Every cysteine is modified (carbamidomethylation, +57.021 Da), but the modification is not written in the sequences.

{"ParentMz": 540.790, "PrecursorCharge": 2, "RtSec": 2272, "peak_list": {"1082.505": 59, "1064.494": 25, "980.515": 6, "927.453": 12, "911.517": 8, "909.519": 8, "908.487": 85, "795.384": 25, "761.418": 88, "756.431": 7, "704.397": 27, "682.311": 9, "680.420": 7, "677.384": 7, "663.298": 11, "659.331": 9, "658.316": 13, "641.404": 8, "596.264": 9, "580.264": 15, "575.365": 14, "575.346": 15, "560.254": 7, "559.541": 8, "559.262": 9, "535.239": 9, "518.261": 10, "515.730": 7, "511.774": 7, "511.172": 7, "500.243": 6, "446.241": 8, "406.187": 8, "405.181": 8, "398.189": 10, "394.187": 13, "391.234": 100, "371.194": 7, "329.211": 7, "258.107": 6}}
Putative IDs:
  TAFGEALPFK 99%
PTMs: none; Intensity explained: 45%; Bond coverage: 4 of 9; Source protein: TVP38/TMEM64 family membrane protein (CCNA_00563, A0A0H3C414); Neutral mass: 1079.565 Da; Order taken from the database: T1-A2, E5-L7, P8-K10
Ions assigned:
mz,ion
258.11,int. GEA
371.19,int. GEAL
391.23,y3
704.40,y6
761.42,y7
908.49,y8

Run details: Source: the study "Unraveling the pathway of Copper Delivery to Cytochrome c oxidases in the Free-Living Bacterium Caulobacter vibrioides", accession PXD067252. The analysed material came from Caulobacter vibrioides NA1000. Recorded for this sample: strain: NA1000; material: whole cells. Protease for the digest: trypsin. Instrument of acquisition: timsTOF Pro.